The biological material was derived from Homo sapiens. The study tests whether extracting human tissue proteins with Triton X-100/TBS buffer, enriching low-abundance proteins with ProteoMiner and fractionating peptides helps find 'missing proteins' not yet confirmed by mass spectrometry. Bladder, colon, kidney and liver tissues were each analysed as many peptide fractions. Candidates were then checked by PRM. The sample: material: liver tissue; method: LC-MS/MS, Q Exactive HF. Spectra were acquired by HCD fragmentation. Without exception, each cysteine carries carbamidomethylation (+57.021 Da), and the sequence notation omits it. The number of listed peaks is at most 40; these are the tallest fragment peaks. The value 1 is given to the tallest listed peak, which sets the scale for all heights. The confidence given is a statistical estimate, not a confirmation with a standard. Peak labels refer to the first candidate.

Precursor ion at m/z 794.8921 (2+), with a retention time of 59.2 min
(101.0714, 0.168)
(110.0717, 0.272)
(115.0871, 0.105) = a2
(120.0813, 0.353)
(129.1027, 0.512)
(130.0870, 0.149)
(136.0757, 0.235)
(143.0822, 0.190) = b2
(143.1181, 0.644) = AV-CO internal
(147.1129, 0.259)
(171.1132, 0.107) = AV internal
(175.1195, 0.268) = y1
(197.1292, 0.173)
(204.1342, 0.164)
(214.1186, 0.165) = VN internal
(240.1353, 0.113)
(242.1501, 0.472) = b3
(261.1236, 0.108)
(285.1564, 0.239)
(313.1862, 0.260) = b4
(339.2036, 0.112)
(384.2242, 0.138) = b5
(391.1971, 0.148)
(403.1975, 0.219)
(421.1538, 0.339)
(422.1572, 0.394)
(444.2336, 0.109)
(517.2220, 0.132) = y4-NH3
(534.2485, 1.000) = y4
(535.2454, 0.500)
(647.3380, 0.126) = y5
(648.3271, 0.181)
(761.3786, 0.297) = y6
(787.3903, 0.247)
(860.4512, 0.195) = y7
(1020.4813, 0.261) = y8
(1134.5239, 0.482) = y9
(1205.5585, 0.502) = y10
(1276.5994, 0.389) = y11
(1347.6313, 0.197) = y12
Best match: AAVAAANCVNIPMMR
Posterior probability: 0.99
PTMs: only the fixed ones; Error: +0.8 ppm; Explained intensity: 54%; From protein: Sideroflexin-2 (SFXN2, Q96NB2)